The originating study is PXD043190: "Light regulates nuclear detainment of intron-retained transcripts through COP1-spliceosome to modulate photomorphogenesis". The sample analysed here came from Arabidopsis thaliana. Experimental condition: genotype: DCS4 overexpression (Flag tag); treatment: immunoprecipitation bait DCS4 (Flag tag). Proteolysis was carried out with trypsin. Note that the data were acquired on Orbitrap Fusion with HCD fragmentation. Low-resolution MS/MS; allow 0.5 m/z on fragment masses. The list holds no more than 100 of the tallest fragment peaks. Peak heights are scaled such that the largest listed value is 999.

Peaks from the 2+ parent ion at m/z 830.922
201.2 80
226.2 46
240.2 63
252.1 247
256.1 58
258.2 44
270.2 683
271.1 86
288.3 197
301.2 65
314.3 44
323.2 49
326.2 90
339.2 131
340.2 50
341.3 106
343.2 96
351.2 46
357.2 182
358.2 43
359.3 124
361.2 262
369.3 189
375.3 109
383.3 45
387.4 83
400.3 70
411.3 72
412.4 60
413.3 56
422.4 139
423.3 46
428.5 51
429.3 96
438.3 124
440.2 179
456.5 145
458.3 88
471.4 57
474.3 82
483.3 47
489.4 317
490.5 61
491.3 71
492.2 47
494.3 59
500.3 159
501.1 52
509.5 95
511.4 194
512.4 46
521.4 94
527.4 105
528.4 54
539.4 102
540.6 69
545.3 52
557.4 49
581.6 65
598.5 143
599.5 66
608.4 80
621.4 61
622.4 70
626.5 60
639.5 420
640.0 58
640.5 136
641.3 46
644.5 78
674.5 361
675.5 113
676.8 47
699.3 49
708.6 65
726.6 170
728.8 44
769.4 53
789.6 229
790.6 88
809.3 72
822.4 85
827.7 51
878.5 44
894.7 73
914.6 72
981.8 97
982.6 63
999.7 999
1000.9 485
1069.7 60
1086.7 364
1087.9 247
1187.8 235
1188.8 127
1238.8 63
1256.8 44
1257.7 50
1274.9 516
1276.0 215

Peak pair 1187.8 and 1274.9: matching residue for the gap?
That is a gap of 87.1, so it matches serine (S) (residue mass 87.0).

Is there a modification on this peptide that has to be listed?
The answer is no.

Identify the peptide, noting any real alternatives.
VSTVSTSPIDGQKPGTS (confidence 99%)

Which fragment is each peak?
  270.2 b_3-H2O
  288.3 b_3
  359.3 a_4
  361.2 y_4
  369.3 b_4-H2O
  387.4 b_4
  456.5 b_5-H2O
  471.4 y_5-H2O
  474.3 b_5
  489.4 y_5
  490.5 y_5 M+1
  557.4 b_6-H2O
  644.5 b_7-H2O
  674.5 y_7
  675.5 y_7 M+1
  789.6 y_8
  790.6 y_8 M+1
  822.4 precursor-H2O^2+
  999.7 y_10
  1000.9 y_10 M+1
  1069.7 y_11-NH3
  1086.7 y_11
  1087.9 y_11 M+1
  1187.8 y_12
  1188.8 y_12 M+1
  1256.8 y_13-H2O
  1257.7 y_13-NH3
  1274.9 y_13
  1276.0 y_13 M+1

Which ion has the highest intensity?
Assignment for m/z 999.7: y_10, i.e. the last 10 residues (PIDGQKPGTS), charge 1+.

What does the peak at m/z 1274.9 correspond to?
Identity of m/z 1274.9: y_13 - the last 13 residues (STSPIDGQKPGTS), charge 1+.

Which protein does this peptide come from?
Probable phosphoglucomutase, cytoplasmic 1 (At1g23190, O49299), residues 5 to 21; it is shared, with other genes numbering 3.